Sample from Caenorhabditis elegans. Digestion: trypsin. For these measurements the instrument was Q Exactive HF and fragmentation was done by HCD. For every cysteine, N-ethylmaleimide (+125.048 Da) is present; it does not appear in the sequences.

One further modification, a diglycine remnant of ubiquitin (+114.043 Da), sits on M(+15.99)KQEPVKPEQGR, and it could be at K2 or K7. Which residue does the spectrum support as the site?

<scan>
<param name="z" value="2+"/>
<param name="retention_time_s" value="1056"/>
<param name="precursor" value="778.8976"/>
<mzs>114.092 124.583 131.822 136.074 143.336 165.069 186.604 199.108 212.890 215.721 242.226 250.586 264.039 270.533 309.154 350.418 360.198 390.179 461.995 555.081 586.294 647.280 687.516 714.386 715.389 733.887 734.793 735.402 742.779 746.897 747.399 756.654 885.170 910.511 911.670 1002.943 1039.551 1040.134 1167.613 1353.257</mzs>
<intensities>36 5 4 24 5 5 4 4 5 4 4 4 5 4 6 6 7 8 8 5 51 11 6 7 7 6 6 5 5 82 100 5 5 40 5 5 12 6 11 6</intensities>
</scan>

Ion evidence (y(8) at 910.511, y(9) at 1039.551 and y(10) at 1167.613) fits K2, not K7. The modification lies on K2, hence M(+15.99)K(+114.04)QEPVKPEQGR.

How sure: firm, 99%
Fragment ions: 360.20 is y(3) | 586.29 is y(5) | 714.39 is y(6) | 910.51 is y(8) | 1039.55 is y(9) | 1167.61 is y(10) | 390.18 is b(2) | 647.28 is b(4) | 746.90 is precursor-CH4SO²⁺ | 747.40 is precursor-CH4SO²⁺ iso1